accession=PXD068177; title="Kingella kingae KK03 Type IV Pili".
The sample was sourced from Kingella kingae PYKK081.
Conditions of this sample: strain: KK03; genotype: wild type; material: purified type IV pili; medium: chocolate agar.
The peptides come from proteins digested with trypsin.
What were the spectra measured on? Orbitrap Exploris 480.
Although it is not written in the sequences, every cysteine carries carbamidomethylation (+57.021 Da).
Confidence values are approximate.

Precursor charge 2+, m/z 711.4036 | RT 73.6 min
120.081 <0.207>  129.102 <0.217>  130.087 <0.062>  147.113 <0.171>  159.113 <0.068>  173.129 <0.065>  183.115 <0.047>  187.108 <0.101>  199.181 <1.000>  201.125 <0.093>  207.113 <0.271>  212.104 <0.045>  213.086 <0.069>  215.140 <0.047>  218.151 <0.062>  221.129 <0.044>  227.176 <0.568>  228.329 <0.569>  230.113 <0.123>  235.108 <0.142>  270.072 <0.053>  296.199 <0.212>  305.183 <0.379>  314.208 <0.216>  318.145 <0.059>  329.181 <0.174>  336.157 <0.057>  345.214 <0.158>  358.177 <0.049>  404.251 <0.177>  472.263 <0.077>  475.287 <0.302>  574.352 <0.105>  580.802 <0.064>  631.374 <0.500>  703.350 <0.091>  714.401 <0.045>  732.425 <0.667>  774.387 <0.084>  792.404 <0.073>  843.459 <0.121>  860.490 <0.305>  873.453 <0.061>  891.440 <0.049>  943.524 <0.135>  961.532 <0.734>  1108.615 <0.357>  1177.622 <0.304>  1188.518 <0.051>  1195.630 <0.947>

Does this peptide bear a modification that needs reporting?
No.

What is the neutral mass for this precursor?
The neutral mass is 1420.793 Da, from (m/z − 1.00728) × 2.

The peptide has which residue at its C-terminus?
Lysine (K)

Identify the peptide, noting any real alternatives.
LLSFTQTGVAVSAK (0.99)

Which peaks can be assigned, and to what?
147.113 = y1, 218.151 = y2, 305.183 = y3, 404.251 = y4, 475.287 = y5, 574.352 = y6, 631.374 = y7, 732.425 = y8, 860.490 = y9, 961.532 = y10, 1108.615 = y11, 1195.630 = y12, 227.176 = b2, 314.208 = b3, 129.102 = y1-H2O, 130.087 = y1-NH3, 201.125 = y2-NH3, 843.459 = y9-NH3, 943.524 = y10-H2O, 472.263 = y10-H2O²⁺, 1177.622 = y12-H2O, 296.199 = b3-H2O, 199.181 = a2, 159.113 = int VS-CO, 187.108 = int VS, 207.113 = int SF-CO, 212.104 = int TQ-H2O, 230.113 = int TQ, 235.108 = int SF, 318.145 = int SFT-H2O, 329.181 = int TGVA, 336.157 = int SFT, 120.081 = F immonium

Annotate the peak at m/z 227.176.
Identity of m/z 227.176: b2 - the first 2 residues (LL), charge 1+.

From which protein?
Cytolysin RtxA (rtxA, A1YKW7), residues 97 to 110 (not unique: other genes encoding it, 1).

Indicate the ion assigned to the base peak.
m/z 199.181 is identified as a2, representing the first 2 residues (LL), charge 1+, minus CO.